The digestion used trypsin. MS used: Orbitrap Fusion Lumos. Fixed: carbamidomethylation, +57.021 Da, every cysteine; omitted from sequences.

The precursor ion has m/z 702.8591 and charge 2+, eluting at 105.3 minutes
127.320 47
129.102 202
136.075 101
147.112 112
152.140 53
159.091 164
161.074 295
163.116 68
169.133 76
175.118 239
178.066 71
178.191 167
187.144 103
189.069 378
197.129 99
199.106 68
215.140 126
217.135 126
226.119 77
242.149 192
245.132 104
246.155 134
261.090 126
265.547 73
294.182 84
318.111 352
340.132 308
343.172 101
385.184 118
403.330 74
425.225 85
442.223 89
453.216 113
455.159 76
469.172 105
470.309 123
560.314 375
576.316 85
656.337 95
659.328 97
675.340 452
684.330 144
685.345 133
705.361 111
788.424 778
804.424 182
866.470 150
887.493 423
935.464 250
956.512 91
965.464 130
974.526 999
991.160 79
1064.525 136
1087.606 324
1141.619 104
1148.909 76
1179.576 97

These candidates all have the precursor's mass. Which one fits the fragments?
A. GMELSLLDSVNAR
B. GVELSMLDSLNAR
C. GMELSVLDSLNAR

C, peptide GMELSVLDSLNAR.

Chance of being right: 0.99
Interpreted peaks: 161.074 [a2] | 175.118 [y1] | 189.069 [b2] | 246.155 [y2] | 261.090 [ME internal] | 318.111 [b3] | 343.172 [y3-NH3] | 560.314 [y5] | 675.340 [y6] | 788.424 [y7] | 887.493 [y8] | 956.512 [y9-H2O] | 974.526 [y9] | 1087.606 [y10]